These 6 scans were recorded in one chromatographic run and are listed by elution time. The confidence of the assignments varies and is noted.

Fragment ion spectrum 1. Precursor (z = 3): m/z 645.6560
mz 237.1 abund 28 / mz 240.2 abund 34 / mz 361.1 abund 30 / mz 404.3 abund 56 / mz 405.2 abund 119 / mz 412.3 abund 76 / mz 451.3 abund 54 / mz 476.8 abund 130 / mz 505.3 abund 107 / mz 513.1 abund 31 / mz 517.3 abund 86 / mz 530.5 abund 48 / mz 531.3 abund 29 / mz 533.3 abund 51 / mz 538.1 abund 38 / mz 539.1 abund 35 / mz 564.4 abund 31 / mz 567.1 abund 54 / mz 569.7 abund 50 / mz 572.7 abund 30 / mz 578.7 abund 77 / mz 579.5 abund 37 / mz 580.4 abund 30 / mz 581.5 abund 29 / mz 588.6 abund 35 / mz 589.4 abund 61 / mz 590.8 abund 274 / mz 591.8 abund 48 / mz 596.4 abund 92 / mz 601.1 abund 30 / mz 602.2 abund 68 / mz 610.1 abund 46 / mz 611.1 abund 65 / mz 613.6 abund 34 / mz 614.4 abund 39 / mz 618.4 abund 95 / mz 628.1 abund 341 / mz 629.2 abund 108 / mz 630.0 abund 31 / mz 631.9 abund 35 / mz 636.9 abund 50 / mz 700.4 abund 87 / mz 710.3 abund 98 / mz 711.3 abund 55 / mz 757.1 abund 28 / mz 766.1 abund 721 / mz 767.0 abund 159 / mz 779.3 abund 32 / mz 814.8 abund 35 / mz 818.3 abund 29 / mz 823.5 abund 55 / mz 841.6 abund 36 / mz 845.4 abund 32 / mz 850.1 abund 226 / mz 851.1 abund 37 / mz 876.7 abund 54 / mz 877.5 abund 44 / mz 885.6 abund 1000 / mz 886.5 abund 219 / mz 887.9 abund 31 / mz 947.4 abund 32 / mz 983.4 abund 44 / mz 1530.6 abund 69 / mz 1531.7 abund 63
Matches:
1. [TMTpro]-EYIIEGFENMPAAF | 90%
Calculated monoisotopic mass: 1933.9456 Da
Precursor mass error: +0.3 ppm
Share of listed intensity explained: 48%
Fragment assignments: 237.1 [y2]; 405.2 [y4]; 476.8 [b5²⁺]; 505.3 [b6²⁺]; 700.4 [b9²⁺]; 710.3 [b3]; 711.3 [b3+i]; 766.1 [b10²⁺]; 779.3 [y7]; 823.5 [b4]; 850.1 [b12²⁺]; 885.6 [b13²⁺]; 983.4 [y9]; 1530.6 [b10]; 1531.7 [b10+i]

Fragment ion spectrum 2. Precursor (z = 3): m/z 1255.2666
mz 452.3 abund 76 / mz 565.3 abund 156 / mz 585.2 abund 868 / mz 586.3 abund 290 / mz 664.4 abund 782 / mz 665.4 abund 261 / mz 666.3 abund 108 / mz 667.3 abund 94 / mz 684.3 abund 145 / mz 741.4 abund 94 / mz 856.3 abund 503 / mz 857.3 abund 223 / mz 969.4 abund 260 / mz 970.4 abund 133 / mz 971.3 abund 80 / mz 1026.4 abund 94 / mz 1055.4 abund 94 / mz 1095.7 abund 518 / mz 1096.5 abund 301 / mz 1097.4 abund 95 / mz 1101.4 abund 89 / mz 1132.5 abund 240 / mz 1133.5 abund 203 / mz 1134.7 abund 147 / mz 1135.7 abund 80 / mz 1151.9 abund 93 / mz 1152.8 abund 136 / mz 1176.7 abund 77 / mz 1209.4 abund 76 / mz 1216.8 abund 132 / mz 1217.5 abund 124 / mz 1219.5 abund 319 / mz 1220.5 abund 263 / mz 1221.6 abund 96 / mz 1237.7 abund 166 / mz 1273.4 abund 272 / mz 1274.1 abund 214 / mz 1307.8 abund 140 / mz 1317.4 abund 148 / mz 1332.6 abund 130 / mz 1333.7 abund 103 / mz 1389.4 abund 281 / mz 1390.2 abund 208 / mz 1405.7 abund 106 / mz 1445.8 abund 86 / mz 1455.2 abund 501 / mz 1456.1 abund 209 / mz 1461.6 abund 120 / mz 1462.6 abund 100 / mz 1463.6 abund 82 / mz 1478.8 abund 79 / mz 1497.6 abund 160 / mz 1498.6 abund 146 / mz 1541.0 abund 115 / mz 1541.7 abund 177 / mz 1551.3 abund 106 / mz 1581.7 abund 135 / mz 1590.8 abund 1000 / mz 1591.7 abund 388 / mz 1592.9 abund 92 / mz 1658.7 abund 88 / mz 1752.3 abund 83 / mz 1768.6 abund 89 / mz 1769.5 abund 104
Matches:
1. [TMTpro]-FLVPDM[Oxidation]MDDIC[Carbamidomethyl]QEQFLELSYLN[Deamidated]GVPEPSR | 45%
2. [TMTpro]-FLVPDMM[Oxidation]DDIC[Carbamidomethyl]QEQFLELSYLN[Deamidated]GVPEPSR | 40%
Fragment assignments, assuming the first: 452.3 [b1]; 565.3 [b2]; 585.2 [y5]; 586.3 [y5+i]; 664.4 [b3]; 665.4 [b3+i]; 684.3 [y6]; 741.4 [y7]; 856.3 [y8]; 857.3 [y8+i]; 969.4 [y9]; 970.4 [y9+i]; 1095.7 [b15²⁺]; 1132.5 [y10]; 1133.5 [y10+i]; 1151.9 [b16²⁺]; 1216.8 [b17²⁺]; 1219.5 [y11]; 1220.5 [y11+i]; 1273.4 [b18²⁺]; 1307.8 [b19-H2O²⁺]; 1332.6 [y12]; 1333.7 [y12+i]; 1445.8 [b21-H2O²⁺]; 1455.2 [b21²⁺]; 1461.6 [y13]; 1462.6 [y13+i]; 1497.6 [b10]; 1498.6 [b10+i]; 1541.0 [b23²⁺]; 1541.7 [y26-H2O²⁺]

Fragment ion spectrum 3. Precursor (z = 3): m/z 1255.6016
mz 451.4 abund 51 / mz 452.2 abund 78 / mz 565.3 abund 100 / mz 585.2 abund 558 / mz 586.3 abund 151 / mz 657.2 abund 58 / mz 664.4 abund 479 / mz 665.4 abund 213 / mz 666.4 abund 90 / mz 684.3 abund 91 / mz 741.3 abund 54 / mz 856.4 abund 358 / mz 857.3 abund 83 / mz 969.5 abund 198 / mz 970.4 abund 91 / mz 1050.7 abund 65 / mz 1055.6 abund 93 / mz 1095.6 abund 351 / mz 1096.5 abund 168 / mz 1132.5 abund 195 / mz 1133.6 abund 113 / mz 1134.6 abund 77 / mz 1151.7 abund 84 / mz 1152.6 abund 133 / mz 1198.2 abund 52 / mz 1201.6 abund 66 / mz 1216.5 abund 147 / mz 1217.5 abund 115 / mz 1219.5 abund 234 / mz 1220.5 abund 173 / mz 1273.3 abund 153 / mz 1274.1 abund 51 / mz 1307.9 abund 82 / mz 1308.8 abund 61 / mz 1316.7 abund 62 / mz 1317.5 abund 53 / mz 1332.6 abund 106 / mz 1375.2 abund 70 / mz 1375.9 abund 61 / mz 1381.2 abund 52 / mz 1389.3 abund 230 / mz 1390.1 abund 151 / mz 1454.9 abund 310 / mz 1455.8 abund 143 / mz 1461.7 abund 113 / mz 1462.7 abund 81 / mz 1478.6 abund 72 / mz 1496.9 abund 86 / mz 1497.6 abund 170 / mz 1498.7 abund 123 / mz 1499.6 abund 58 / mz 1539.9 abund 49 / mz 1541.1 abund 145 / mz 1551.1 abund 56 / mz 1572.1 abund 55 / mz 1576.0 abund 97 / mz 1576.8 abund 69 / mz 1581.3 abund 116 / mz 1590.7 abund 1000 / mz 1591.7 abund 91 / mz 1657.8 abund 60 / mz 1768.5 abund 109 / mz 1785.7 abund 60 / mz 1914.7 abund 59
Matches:
1. [TMTpro]-FLVPDMM[Oxidation]DDIC[Carbamidomethyl]QEQFLELSYLN[Deamidated]GVPEPSR picked at isotope +1 | 90%
Calculated monoisotopic mass: 3762.7792 Da
Share of listed intensity explained: 73%
Fragment assignments: 452.2 [b1]; 565.3 [b2]; 585.2 [y5]; 586.3 [y5+i]; 664.4 [b3]; 665.4 [b3+i]; 684.3 [y6]; 741.3 [y7]; 856.4 [y8]; 857.3 [y8+i]; 969.5 [y9]; 970.4 [y9+i]; 1095.6 [b15²⁺]; 1132.5 [y10]; 1133.6 [y10+i]; 1201.6 [y11-H2O]; 1216.5 [b17²⁺]; 1219.5 [y11]; 1220.5 [y11+i]; 1273.3 [b18²⁺]; 1316.7 [b19²⁺]; 1332.6 [y12]; 1389.3 [b20-H2O²⁺]; 1454.9 [b21²⁺]; 1461.7 [y13]; 1462.7 [y13+i]; 1497.6 [b10]; 1498.7 [b10+i]; 1541.1 [b23²⁺]; 1581.3 [b24-H2O²⁺]; 1590.7 [b24²⁺]; 1657.8 [b11]; 1785.7 [b12]; 1914.7 [b13]

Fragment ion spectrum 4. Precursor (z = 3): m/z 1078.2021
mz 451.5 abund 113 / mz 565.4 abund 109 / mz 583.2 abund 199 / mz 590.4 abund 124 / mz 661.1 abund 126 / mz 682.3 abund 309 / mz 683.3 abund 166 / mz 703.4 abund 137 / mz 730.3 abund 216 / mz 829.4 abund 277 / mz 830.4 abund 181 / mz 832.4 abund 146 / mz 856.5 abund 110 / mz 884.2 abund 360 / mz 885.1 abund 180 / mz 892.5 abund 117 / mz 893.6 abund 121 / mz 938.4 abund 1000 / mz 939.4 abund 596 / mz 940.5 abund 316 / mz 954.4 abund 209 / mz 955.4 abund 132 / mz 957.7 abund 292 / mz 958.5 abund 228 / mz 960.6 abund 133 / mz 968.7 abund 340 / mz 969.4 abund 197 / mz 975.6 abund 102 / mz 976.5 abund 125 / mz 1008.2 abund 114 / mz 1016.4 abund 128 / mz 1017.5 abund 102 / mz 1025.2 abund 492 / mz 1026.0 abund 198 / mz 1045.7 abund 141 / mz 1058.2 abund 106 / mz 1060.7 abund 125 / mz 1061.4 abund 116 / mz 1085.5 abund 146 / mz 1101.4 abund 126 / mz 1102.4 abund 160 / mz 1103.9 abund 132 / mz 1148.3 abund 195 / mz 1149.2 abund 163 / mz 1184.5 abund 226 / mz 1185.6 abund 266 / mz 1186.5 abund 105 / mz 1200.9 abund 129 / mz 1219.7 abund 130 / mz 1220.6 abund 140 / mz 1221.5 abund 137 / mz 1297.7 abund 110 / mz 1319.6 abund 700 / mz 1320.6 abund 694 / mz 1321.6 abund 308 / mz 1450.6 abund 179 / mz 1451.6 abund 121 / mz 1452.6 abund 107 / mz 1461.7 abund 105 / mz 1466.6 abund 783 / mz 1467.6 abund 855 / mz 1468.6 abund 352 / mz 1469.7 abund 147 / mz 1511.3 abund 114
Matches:
1. [TMTpro]-DAVLEDC[Carbamidomethyl]LVM[Oxidation]PDQEIVFPLDMGIVGH | 85%
Calculated monoisotopic mass: 3231.5827 Da
Precursor mass error: +0.6 ppm
Share of listed intensity explained: 50%
Fragment assignments: 590.4 [b3]; 703.4 [b4]; 832.4 [b5]; 884.2 [y16²⁺]; 938.4 [y9]; 939.4 [y9+i]; 957.7 [y17²⁺]; 968.7 [b14²⁺]; 1025.2 [b15²⁺]; 1085.5 [y10]; 1148.3 [b17²⁺]; 1184.5 [y11]; 1200.9 [y21²⁺]; 1220.6 [b8]; 1297.7 [y12]; 1319.6 [b9]; 1320.6 [b9+i]; 1466.6 [b10]; 1467.6 [b10+i]

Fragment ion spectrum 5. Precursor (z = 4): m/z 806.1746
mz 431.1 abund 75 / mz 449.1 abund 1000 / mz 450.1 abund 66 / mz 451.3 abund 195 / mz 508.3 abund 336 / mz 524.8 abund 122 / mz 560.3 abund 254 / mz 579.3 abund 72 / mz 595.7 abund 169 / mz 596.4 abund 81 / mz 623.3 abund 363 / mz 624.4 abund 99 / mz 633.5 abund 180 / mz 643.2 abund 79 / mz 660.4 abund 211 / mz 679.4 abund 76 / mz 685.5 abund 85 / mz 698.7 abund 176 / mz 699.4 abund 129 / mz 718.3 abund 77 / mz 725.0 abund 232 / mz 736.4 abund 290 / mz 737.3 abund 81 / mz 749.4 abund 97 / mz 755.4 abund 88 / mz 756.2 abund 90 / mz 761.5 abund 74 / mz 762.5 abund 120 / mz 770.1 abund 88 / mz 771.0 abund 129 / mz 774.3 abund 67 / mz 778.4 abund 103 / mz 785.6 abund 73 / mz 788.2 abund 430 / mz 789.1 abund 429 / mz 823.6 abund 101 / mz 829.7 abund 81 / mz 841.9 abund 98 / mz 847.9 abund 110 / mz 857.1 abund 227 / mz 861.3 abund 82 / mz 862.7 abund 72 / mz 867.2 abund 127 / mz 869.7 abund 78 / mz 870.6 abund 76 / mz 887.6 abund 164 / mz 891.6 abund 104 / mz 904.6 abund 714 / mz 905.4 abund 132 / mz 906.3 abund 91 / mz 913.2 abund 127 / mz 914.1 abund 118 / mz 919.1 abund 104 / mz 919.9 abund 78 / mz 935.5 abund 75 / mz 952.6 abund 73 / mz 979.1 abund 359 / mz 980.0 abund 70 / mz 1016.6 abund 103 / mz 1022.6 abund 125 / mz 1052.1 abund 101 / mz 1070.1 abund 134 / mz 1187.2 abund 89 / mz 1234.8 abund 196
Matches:
1. [TMTpro]-AQNSTELAAEEYTLMSIDTIIN[Deamidated]GK[TMTpro] | 90%
Calculated monoisotopic mass: 3220.6670 Da
Precursor mass error: +0.7 ppm
Share of listed intensity explained: 41%
Fragment assignments: 451.3 [y1]; 508.3 [y2]; 623.3 [y3]; 624.4 [y3+i]; 633.5 [y9²⁺]; 718.3 [y4-H2O]; 736.4 [y4]; 737.3 [y4+i]; 755.4 [y11²⁺]; 778.4 [a5]; 847.9 [b13-H2O²⁺]; 857.1 [b13²⁺]; 887.6 [y13²⁺]; 904.6 [b14-H2O²⁺]; 935.5 [b6]; 979.1 [b15²⁺]; 1016.6 [y15²⁺]; 1022.6 [b16²⁺]; 1052.1 [y16²⁺]; 1070.1 [b17-H2O²⁺]; 1187.2 [b19²⁺]; 1234.8 [b20-H2O²⁺]

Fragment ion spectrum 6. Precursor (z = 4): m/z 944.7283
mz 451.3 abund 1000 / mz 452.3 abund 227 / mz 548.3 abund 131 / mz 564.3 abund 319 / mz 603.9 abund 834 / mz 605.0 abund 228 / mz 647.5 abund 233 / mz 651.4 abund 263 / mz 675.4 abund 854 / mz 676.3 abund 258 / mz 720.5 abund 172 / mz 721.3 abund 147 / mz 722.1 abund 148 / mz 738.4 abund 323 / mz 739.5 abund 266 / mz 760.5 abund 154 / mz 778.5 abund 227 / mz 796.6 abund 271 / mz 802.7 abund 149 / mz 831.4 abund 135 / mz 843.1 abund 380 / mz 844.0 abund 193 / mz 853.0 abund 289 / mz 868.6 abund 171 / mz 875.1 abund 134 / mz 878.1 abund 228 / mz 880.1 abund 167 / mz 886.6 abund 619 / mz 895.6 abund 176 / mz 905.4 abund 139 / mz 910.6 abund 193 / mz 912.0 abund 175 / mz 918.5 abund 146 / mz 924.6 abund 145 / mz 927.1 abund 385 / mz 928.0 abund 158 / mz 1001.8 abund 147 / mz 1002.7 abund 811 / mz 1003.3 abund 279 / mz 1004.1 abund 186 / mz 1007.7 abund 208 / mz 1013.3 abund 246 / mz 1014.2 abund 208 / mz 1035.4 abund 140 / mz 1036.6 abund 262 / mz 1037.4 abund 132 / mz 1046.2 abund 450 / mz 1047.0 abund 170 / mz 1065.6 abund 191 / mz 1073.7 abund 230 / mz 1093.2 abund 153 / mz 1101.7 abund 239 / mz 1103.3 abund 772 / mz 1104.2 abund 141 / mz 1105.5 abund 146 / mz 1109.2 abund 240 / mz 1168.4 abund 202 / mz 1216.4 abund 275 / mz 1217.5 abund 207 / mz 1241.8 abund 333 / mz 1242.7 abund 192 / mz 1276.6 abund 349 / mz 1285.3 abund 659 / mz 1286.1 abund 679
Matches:
1. [TMTpro]-EQLPPMSEDFLLDALSEDFSGPQN[Deamidated]ASSLK[TMTpro] picked at isotope +1 | 85%
2. [TMTpro]-EQLPPMSEDFLLDALSEDFSGPQ[Deamidated]NASSLK[TMTpro] picked at isotope +1 | 5%
Calculated monoisotopic mass: 3773.8843 Da
Share of listed intensity explained: 43%
Fragment assignments, assuming the first: 451.3 [y1]; 452.3 [y1+i]; 564.3 [y2]; 603.9 [y9²⁺]; 647.5 [y10²⁺ or a3]; 651.4 [y3]; 675.4 [b3]; 676.3 [b3+i]; 738.4 [y4]; 778.5 [y12²⁺]; 843.1 [y13²⁺]; 886.6 [y14²⁺]; 924.6 [y6]; 1002.7 [b15²⁺]; 1046.2 [b16²⁺]; 1241.8 [b19²⁺]; 1285.3 [b20²⁺]

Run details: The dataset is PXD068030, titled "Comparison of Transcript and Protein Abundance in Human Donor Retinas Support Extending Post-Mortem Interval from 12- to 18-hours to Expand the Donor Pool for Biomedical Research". Origin (species): Homo sapiens. Experimental condition: material: retina (macular punch inferior to fovea); mixed in multiplex: post-mortem interval 12 h and 18 h, 7 donors; fraction: high pH fraction 24% acetonitrile. The protein sample was treated with trypsin for digestion. Setup: Orbitrap Eclipse, CID. The fragment scans are low resolution (about ±0.5 m/z).